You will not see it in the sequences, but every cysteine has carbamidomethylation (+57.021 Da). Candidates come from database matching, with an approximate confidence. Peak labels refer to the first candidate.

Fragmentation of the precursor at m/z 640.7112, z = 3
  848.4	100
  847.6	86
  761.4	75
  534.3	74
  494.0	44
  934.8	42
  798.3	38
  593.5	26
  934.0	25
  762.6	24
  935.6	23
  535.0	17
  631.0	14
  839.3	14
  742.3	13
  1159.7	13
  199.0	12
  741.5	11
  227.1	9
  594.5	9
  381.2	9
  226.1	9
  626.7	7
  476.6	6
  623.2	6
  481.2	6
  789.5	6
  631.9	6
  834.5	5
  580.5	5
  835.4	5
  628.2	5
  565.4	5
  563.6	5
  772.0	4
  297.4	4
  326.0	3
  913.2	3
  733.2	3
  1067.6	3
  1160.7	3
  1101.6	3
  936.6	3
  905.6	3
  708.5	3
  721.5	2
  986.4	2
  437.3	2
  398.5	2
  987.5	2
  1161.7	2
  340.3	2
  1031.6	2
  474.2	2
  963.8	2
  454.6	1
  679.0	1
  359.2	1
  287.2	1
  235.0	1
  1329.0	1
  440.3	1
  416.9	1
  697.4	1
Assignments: 199.0 (a2) | 227.1 (b2) | 381.2 (y7 2+) | 494.0 (y9 2+) | 580.5 (b10 2+) | 593.5 (y5) | 594.5 (y5 isotope) | 741.5 (y13 2+) | 761.4 (y7) | 762.6 (y7 isotope) | 798.3 (y14 2+) | 847.6 (y15 2+) | 934.8 (b8) | 935.6 (b8 isotope) | 986.4 (y9) | 1031.6 (b9) | 1159.7 (b10) | 1160.7 (b10 isotope)
Possible peptides:
1. [+26.0157]-SIVIRPLEPQPAPHLAR (70%)
Neutral mass: 1919.112 Da

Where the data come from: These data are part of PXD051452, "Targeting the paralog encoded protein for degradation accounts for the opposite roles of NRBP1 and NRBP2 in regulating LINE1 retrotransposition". The sample under study is from Homo sapiens. Experimental condition: strain: MCF-7; material: cells; extract: immunoprecipitate, in-gel trypsin digest. Proteolysis was carried out with trypsin. Fragments were measured at unit resolution, so match them within 0.5 m/z.